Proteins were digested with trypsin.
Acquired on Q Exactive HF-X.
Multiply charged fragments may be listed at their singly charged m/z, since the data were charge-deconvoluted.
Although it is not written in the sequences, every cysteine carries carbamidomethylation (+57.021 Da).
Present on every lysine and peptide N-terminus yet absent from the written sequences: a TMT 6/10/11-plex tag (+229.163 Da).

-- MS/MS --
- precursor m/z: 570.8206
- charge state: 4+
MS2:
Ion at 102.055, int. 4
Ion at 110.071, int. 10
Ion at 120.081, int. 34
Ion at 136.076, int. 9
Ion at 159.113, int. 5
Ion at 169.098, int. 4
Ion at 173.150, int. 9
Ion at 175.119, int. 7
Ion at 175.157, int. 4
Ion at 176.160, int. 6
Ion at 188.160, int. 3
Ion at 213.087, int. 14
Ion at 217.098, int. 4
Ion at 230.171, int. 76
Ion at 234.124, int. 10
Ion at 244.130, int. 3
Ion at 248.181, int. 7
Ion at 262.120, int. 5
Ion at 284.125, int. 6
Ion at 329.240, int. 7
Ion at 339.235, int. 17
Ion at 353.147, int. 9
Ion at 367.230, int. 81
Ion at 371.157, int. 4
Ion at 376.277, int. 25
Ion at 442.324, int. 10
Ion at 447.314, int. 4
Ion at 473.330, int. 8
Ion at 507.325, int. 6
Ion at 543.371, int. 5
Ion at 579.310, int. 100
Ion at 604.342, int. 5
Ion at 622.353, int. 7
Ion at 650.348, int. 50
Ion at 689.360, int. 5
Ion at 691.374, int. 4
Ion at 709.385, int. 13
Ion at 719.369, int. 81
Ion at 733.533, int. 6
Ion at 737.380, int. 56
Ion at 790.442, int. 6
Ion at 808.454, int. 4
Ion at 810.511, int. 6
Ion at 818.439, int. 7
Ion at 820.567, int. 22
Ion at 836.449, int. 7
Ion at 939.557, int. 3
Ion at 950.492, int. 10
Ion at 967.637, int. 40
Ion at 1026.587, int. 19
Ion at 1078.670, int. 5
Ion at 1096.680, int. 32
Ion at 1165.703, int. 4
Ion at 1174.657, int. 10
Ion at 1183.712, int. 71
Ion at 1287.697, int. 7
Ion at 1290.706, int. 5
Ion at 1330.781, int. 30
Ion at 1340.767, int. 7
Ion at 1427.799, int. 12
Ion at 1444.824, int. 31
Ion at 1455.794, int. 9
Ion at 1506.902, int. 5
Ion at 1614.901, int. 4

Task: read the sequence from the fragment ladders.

The precursor's neutral mass is 2279.253 Da, given m/z 570.8206 and charge 4+.

Here is the y series, read from the C-terminus and starting from water plus a proton (19.018):
y1 376.277: +357.259 = K(+229.16)
y2 733.533: +357.256 = K(+229.16)
y3 820.567: +87.034 = S
y4 967.637: +147.070 = F
y5 1096.680: +129.043 = E
y6 1183.712: +87.032 = S
y7 1330.781: +147.069 = F
y8 1444.824: +114.043 = N
Going from the last y ion to the whole peptide (MH+): 835.44 = an unread stretch

b series, reading in from the N-terminus, initial value a proton (1.007):
b1 367.230: +366.223 = H with the terminal +229.16
b3 579.310: +212.080 = tentatively D + P, order unknown
b4 650.348: +71.038 = A
b5 737.380: +87.032 = S
b6 836.449: +99.069 = V
b7 950.492: +114.043 = N

Combined: H<gap 212.080>ASVNFSEFSKK. These steps give only the mass of each gap.

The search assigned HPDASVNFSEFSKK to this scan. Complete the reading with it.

212.080: PD, 212.080 by calculation
Total: 2279.252 Da calculated, 2279.253 Da from the precursor.

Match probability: 0.99
Fragment annotation: 376.277 = y1 +K, 733.533 = y2 +K, 820.567 = y3 +S, 967.637 = y4 +F, 1096.680 = y5 +E, 1183.712 = y6 +S, 1330.781 = y7 +F, 1444.824 = y8 +N, 367.230 = b1 +H, 579.310 = b3 +PD, 650.348 = b4 +A, 737.380 = b5 +S, 836.449 = b6 +V, 950.492 = b7 +N, 1078.670 = y5-H2O, 1165.703 = y6-H2O, 1427.799 = y8-NH3, 719.369 = b5-H2O, 818.439 = b6-H2O, 339.235 = a1, 622.353 = a4, 709.385 = a5, 808.454 = a6, 213.087 = int. PD, 234.124 = int. NF-CO, 262.120 = int. NF, 284.125 = int. PDA, 371.157 = int. PDAS, 102.055 = immonium E, 110.071 = immonium H, 120.081 = immonium F, 230.171 = whole tag